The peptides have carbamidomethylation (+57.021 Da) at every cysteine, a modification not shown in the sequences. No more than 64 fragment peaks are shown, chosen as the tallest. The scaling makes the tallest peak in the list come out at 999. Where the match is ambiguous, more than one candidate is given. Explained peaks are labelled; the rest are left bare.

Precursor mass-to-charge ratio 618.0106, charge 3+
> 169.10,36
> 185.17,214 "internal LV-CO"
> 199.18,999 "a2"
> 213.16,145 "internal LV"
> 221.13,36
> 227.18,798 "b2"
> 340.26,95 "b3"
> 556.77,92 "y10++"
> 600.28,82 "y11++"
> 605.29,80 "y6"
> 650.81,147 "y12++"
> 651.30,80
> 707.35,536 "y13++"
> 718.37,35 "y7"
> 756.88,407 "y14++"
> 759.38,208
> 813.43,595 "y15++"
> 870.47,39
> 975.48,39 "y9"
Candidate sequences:
* ILLVLTSHEQLGNTGEK (99%)
Mods: none; Intensity explained: 91%; Bond coverage: 9 of 16; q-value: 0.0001; Source protein: ThiJ/PfpI family protein (PP_2491, Q88K02); Neutral mass: 1851.010 Da

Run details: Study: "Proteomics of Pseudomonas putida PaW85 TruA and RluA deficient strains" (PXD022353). The sample was prepared from Pseudomonas putida KT2440. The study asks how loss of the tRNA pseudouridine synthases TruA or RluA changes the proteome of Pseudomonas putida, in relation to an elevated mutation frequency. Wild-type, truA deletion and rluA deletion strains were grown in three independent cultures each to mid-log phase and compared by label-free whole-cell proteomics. Protease for the digest: trypsin. Spectra from LTQ Orbitrap XL.